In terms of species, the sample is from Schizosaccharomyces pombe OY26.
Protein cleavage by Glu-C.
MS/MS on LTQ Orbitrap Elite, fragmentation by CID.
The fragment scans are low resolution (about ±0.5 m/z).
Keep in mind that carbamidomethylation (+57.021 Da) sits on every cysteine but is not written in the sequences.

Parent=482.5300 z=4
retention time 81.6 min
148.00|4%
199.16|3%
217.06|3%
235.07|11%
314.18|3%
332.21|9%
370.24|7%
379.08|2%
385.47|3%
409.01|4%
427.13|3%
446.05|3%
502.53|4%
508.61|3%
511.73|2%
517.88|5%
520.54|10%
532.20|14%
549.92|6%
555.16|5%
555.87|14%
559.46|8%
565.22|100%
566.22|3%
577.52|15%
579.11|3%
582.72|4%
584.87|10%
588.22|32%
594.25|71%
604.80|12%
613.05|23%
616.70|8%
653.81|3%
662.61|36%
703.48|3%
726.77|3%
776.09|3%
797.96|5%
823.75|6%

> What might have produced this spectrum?
* KKDRIVDALNAVKAAVSE, 99%

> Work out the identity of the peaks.
y1: 148.00
y2-H2O: 217.06
y2: 235.07
b9++: 520.54
b15+++: 532.20
b16+++: 565.22
b10++: 577.52
y12++ or b17+++: 594.25
b11++: 613.05
b12++: 662.61
y7: 703.48